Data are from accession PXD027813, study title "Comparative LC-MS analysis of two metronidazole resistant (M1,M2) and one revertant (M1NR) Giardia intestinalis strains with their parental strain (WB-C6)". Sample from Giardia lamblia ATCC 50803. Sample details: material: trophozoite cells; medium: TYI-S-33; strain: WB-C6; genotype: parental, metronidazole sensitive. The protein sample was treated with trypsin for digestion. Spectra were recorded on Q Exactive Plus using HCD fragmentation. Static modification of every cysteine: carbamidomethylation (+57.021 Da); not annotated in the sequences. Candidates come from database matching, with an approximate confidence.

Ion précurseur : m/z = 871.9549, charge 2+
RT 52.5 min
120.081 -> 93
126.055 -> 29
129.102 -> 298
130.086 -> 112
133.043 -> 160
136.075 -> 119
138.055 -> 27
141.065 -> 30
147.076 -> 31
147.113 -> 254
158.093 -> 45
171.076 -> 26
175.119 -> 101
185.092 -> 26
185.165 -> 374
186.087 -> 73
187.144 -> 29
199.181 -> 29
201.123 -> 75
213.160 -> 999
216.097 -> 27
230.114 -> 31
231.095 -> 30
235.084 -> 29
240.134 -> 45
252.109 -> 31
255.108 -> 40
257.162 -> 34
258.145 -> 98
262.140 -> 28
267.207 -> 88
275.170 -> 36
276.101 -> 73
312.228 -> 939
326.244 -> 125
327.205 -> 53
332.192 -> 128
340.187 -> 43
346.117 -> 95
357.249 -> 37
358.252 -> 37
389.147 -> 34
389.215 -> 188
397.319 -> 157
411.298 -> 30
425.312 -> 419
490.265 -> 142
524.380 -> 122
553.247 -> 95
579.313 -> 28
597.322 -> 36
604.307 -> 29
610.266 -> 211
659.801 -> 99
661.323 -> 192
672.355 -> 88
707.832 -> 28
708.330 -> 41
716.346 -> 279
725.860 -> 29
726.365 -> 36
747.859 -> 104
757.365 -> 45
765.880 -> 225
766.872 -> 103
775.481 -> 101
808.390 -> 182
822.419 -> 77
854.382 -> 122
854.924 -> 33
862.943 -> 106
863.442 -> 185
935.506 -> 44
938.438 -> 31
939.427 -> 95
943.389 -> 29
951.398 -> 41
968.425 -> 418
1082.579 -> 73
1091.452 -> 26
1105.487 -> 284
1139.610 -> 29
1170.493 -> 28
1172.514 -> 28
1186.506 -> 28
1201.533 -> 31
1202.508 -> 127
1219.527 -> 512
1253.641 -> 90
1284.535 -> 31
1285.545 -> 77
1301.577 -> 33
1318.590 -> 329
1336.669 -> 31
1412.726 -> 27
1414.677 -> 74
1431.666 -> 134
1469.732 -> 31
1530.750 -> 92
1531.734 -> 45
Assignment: VLVLVNHCFGNTGGQK
P(correct): 0.99
Theoretical neutral mass: 1741.8934 Da | Precursor mass error: +1.1 ppm | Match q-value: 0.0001 | Measured neutral mass: 1741.895 Da
Peak annotations: 147.113 is y1, 275.170 is y2, 332.192 is y3, 389.215 is y4, 490.265 is y5, 604.307 is y6, 661.323 is y7, 808.390 is y8, 968.425 is y9, 1105.487 is y10, 553.247 is y10(2+), 1219.527 is y11, 610.266 is y11(2+), 1318.590 is y12, 659.801 is y12(2+), 1431.666 is y13, 716.346 is y13(2+), 1530.750 is y14, 765.880 is y14(2+), 822.419 is y15(2+), 213.160 is b2, 312.228 is b3, 425.312 is b4, 524.380 is b5, 775.481 is b7, 935.506 is b8, 1082.579 is b9, 1139.610 is b10, 1253.641 is b11, 129.102 is y1-18, 130.086 is y1-17, 257.162 is y2-18, 258.145 is y2-17, 951.398 is y9-17, 1202.508 is y11-17, 1301.577 is y12-17, 707.832 is y13-17(2+), 757.365 is y14-17(2+), 1336.669 is b12-18, 725.860 is b14-18(2+), 726.365 is b14-17(2+), 185.165 is a2, 397.319 is a4, 862.943 is precursor-18(2+), 863.442 is precursor-17(2+), 158.093 is internal GQ-28, 186.087 is internal GQ, 216.097 is internal NT, 252.109 is internal NH, 326.244 is internal LVL, 327.205 is internal LVN, 120.081 is Imm-F, 133.043 is Imm-C(cam), 708.330 is y13-17(2+) isotope